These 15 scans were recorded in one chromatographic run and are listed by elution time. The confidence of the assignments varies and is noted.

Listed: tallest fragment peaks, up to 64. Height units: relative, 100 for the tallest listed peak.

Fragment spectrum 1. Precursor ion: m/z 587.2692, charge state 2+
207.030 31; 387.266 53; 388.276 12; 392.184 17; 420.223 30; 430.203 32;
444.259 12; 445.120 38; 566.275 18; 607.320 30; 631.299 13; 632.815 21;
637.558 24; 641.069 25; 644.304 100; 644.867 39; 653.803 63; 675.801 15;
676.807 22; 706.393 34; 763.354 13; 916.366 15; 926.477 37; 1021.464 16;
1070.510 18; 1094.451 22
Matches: {"SC(cam)GYVYATPR": "90%"}
Cleavages seen: 4 of 9; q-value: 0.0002; Observed mass: 1172.524 Da
Fragment annotation:
y4+	444.26
y5+	607.32
y6+	706.39
y8+	926.48

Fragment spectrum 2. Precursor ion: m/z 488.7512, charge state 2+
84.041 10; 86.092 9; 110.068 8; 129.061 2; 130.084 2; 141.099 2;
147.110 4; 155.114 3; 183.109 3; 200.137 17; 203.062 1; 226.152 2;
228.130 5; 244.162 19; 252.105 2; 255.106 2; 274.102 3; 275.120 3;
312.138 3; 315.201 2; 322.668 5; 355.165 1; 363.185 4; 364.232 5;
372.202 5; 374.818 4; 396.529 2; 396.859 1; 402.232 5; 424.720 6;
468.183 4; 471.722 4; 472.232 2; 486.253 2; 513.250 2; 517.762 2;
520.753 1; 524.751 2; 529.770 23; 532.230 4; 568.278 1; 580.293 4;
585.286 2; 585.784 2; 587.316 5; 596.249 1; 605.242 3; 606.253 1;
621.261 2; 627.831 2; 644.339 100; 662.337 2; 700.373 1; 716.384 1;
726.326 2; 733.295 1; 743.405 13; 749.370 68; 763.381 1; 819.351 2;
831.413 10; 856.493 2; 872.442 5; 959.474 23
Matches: {"NISDALSEK": "90%"}
Cleavages seen: 3 of 8; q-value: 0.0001; Observed mass: 975.488 Da
Fragment annotation:
a2+	200.14
b2+	228.13
internal-SDA	274.10
y6-H2O++	322.67
y3+	363.19
y6+	662.34
y7+	749.37

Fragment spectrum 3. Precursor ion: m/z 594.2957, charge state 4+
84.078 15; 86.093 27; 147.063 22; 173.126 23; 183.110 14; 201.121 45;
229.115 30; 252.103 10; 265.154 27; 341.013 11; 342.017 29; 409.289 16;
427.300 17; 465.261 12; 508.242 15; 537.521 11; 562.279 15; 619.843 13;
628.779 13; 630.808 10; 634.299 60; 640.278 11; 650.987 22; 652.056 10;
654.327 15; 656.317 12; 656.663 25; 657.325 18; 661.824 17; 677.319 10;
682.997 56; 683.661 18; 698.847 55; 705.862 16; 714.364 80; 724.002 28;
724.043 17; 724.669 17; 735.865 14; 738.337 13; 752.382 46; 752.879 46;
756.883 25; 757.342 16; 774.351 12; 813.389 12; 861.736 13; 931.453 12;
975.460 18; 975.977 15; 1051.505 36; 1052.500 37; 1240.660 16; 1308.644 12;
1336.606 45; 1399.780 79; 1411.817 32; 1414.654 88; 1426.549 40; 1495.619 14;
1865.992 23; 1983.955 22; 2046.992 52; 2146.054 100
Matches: {"EVVPGYAGGHVEKPTYQQVC(cam)R": "90%"}
Cleavages seen: 6 of 20; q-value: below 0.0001; Observed mass: 2373.154 Da
Fragment annotation:
a2+	201.12
b2+	229.12
y4+	562.28
y18+++	683.00
b15-H2O++	752.38
b15-NH3++	752.88
y17++	975.46
y8+	1051.51
y8+ 13C	1052.50
y10+	1308.64
y18+	2046.99
y19+	2146.05

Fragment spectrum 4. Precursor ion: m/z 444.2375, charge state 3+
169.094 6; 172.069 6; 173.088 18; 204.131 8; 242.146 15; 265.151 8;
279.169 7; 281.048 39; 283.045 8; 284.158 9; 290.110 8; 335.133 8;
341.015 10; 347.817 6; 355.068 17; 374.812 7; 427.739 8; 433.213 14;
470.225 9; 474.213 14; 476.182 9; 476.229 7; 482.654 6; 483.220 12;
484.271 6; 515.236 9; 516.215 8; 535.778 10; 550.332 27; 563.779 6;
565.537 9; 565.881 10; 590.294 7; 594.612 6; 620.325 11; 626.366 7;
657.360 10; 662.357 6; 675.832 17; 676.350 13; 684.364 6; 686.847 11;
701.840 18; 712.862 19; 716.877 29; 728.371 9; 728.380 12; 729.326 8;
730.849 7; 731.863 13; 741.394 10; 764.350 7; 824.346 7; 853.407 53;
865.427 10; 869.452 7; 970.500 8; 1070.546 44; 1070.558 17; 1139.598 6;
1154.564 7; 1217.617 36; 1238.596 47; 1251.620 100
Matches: {"IFSEIDHSIAAK": "90%"}
Cleavages seen: 5 of 11; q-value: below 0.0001; Observed mass: 1329.691 Da
Fragment annotation:
y8++	427.74
y10++	535.78
y6+	626.37
y7+	741.39
y10+	1070.55
y11+	1217.62

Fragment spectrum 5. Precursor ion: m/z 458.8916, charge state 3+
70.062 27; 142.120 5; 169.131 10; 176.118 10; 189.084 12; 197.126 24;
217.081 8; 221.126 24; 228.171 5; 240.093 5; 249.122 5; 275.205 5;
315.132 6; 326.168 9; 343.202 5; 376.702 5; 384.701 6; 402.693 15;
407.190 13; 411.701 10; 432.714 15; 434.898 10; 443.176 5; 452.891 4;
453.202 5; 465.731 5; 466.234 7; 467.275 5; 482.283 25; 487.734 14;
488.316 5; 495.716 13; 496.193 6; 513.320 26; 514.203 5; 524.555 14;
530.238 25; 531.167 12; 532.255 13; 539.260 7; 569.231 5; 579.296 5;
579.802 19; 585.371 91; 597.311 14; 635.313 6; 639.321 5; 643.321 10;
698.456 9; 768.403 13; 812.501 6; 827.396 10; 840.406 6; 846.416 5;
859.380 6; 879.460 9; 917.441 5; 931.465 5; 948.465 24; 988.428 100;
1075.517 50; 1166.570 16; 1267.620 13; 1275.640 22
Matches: {"SENLYHDLVER": "90%"}
Cleavages seen: 3 of 10; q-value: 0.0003; Observed mass: 1373.653 Da
Fragment annotation:
a2+	189.08
b2+	217.08
y6++	384.70
precursor-H2O+++	452.89
y7++	466.23
y9++	579.80
y10-H2O++	635.31
y6+	768.40
y7+	931.47

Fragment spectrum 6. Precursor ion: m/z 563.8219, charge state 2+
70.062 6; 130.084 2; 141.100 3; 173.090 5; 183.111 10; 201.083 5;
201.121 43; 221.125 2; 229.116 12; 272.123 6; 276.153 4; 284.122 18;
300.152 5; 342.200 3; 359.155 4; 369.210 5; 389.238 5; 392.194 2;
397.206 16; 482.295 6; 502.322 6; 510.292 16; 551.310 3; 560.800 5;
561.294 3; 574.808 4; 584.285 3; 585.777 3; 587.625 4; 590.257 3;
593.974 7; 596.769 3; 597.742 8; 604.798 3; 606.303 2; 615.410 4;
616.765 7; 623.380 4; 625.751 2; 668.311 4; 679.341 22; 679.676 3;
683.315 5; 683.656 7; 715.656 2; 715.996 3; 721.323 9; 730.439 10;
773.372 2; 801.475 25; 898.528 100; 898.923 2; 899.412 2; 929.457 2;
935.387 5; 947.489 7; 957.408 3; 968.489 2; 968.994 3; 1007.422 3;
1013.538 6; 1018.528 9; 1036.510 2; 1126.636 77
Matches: {"EVPADLLIEK": "99%"}
Cleavages seen: 7 of 9; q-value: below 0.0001; Observed mass: 1125.629 Da
Fragment annotation:
y1-NH3+	130.08
a2+	201.12
b2+	229.12
y2+	276.15
internal-PAD	284.12
internal-ADL	300.15
internal-DLL	342.20
a4+	369.21
y3+	389.24
b4+	397.21
y4+	502.32
internal-PADLL	510.29
y5+	615.41
y6+	730.44
y7+	801.48
y8+	898.53
precursor+	1126.64

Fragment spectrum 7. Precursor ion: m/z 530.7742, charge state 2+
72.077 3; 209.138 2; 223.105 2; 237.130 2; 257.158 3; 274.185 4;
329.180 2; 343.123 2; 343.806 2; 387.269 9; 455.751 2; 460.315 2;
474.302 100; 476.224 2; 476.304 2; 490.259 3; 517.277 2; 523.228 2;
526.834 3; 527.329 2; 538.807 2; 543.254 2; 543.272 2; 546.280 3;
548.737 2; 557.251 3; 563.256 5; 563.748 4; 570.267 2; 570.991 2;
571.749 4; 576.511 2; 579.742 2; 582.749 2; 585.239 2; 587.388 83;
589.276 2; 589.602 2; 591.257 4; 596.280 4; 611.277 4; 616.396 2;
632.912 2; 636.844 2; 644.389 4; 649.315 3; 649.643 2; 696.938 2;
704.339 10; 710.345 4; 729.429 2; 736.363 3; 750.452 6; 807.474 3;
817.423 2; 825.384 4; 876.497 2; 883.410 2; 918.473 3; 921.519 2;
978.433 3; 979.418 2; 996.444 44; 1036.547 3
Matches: {"AATILDWDR": "90%"}
Cleavages seen: 5 of 8; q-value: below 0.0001; Observed mass: 1059.534 Da
Fragment annotation:
y3+	476.22
y4+	591.26
y5+	704.34
y6+	817.42
y7+	918.47

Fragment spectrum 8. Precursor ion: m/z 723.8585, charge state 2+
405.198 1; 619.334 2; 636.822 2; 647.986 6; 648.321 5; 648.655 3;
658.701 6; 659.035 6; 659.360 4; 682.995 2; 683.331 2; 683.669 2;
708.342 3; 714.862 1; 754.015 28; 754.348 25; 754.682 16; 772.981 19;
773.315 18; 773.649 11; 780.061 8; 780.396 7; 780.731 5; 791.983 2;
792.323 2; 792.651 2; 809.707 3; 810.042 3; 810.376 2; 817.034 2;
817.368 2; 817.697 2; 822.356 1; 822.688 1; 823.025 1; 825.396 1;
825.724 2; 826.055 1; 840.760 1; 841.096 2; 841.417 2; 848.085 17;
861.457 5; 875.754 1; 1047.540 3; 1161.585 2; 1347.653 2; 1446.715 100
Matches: {"VGENWELTIEEK": "90%"}
Cleavages seen: 6 of 11; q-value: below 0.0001; Observed mass: 1445.702 Da
Fragment annotation:
y3+	405.20
y5+	619.33
precursor-H2O++	714.86
b7-H2O+	810.38
y7+	861.46
y8+	1047.54
y9+	1161.59
y11+	1347.65
precursor+	1446.72

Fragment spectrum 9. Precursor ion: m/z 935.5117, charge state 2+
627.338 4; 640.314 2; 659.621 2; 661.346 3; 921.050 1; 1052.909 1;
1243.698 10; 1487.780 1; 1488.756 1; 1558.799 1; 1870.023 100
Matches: {"VVIADEPTTGLDVITQAK": "60%"}
Observed mass: 1869.009 Da
Fragment annotation:
b6+	627.34
y12+	1243.70
y14+	1487.78
y15+	1558.80
precursor+	1870.02

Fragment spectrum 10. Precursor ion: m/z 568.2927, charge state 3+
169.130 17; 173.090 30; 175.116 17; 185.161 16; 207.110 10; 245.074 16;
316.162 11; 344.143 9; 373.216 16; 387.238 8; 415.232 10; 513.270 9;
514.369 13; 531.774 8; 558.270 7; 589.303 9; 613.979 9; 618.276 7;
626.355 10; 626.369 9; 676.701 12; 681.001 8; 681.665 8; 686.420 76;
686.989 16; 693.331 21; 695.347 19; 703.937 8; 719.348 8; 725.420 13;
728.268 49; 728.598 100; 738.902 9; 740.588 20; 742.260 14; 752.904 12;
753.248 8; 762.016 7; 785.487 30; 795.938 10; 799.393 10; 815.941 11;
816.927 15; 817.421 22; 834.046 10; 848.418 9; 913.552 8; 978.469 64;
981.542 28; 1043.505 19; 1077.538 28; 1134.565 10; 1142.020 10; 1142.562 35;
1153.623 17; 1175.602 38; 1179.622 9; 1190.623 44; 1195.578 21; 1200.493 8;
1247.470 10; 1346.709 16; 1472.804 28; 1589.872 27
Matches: {"EVQGVLVGEVFEQNR": "90%"}
Cleavages seen: 6 of 14; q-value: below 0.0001; Observed mass: 1701.856 Da
Fragment annotation:
y1+	175.12
b5+	513.27
b6+	626.36
y5+	693.33
b7+	725.42
y8+	978.47
y9+	1077.54
y10+	1190.62
y12+	1346.71

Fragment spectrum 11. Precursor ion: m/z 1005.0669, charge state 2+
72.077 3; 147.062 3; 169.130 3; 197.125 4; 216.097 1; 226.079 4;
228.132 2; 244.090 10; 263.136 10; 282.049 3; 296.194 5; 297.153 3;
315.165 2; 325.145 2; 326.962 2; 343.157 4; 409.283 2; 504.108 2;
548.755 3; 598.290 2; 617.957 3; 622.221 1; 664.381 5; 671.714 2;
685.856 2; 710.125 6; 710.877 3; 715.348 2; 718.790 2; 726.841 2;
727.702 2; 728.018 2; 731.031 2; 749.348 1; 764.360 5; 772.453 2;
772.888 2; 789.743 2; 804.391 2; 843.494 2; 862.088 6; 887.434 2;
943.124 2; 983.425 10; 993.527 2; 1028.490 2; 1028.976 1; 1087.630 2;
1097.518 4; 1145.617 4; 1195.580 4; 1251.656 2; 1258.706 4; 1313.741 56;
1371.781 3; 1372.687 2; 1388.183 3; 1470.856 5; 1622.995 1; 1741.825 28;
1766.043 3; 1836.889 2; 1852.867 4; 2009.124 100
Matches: {"ENVPVVIITADKDLNQIK": "90%"}
Cleavages seen: 6 of 17; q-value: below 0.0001; Observed mass: 2008.119 Da
Fragment annotation:
a2+	216.10
b2-H2O+	226.08
b2+	244.09
a3+	315.17
b3-H2O+	325.15
b3+	343.16
y10+	1145.62
y11+	1258.71
y12+	1371.78
y13+	1470.86
y16+	1766.04
precursor+	2009.12

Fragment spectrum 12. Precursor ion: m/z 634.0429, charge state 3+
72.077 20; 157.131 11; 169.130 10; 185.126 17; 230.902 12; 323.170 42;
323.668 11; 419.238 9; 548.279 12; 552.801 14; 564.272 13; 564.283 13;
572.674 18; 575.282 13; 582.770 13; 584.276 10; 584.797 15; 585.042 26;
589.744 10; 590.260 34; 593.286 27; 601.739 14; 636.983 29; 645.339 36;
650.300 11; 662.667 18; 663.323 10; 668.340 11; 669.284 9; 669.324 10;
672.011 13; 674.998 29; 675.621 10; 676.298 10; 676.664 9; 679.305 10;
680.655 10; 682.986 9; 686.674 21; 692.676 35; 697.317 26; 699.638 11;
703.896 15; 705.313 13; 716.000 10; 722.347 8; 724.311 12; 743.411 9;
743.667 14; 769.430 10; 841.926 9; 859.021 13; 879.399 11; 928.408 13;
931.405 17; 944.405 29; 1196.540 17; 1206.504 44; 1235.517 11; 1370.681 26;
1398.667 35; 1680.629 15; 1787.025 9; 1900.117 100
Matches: {"LAVPIALSKPDSFILSTK": "60%"}
Observed mass: 1899.107 Da
Fragment annotation:
a2+	157.13
b2+	185.13
y16+++	572.67
y13++	703.90
y17+	1787.03
precursor+	1900.12

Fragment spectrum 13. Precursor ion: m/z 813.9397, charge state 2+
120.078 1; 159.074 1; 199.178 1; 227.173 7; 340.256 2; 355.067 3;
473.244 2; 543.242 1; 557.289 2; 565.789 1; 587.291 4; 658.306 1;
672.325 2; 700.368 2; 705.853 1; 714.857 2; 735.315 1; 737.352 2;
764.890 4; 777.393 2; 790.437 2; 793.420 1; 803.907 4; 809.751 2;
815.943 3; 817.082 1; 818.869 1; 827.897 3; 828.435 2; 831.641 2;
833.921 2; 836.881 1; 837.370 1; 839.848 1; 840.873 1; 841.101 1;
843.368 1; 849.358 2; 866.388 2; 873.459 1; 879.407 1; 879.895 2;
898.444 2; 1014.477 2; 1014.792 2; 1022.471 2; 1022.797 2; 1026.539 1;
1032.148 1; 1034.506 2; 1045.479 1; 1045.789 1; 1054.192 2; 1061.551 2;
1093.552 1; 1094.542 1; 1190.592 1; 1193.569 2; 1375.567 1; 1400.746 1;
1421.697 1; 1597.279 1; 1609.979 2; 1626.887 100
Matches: {"ILIPEDFVLNPSNR": "90%"}
Cleavages seen: 8 of 13; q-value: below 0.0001; Observed mass: 1625.865 Da
Fragment annotation:
immonium F	120.08
a2+	199.18
b2+	227.17
b3+	340.26
y4+	473.24
y5+	587.29
y6+	700.37
b7+	828.44
y9+	1061.55
y10+	1190.59

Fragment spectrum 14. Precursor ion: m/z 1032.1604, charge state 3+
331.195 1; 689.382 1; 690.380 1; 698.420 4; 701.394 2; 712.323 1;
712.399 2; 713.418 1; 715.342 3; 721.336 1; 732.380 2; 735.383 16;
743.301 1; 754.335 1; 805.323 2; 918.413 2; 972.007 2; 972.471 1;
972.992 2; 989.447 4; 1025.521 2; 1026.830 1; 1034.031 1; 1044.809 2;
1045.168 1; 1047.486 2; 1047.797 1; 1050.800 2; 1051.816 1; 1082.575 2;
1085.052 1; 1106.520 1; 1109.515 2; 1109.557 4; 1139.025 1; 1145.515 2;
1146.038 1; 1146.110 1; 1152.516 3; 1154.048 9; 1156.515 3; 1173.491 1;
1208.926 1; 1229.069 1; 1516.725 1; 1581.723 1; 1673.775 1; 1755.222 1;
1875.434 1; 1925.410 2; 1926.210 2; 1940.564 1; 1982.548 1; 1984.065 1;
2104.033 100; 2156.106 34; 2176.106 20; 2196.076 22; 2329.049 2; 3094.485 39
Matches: {"LQQQTITC(cam)APSISQMAAIYALDDDESPK": "60%"}
Observed mass: 3093.459 Da
Fragment annotation:
y3+	331.20
b6+	712.40
y7+	805.32
y8+	918.41
y9+	989.45
y10+	1152.52
precursor+	3094.49

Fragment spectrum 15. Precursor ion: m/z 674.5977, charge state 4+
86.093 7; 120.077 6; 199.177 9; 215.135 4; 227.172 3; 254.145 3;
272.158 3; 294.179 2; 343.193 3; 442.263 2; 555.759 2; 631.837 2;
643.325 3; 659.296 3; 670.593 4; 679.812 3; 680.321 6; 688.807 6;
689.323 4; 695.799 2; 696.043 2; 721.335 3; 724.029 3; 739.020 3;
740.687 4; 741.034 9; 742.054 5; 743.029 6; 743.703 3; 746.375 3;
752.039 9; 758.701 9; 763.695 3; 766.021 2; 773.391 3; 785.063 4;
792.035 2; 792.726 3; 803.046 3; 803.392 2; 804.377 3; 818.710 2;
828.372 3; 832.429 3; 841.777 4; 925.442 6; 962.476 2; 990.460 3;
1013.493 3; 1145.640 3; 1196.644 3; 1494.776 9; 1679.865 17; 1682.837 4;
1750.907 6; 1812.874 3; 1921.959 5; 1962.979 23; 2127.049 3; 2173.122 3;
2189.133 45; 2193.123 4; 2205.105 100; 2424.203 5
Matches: {"ATVAVQGFGNAGQFAMTLVKEHFGSK": "90%"}
Cleavages seen: 10 of 25; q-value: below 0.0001; Observed mass: 2694.362 Da
Fragment annotation:
b3-H2O+	254.15
b3+	272.16
b4+	343.19
b5+	442.26
y21+++	752.04
y22+++	785.06
y7+	832.43
y24+++	841.78
y10+	1145.64
y13+	1494.78
y15+	1679.87
y16+	1750.91
y18+	1921.96
y23+	2424.20

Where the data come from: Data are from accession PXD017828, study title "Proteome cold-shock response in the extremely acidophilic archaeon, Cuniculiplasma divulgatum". Sampled organism(s): Cuniculiplasma divulgatum. Cells bead-beaten in ammonium bicarbonate with protease inhibitors; RapiGest denaturation, DTT/iodoacetamide, overnight trypsin digestion; glycophosphorylase B standard spiked; nanoACQUITY UPLC with SYNAPT G2-Si label-free quantification. Sample conditions: strain: S5 (JCM 30642T); material: cells; medium: modified DSMZ medium 88. The digest was prepared with trypsin.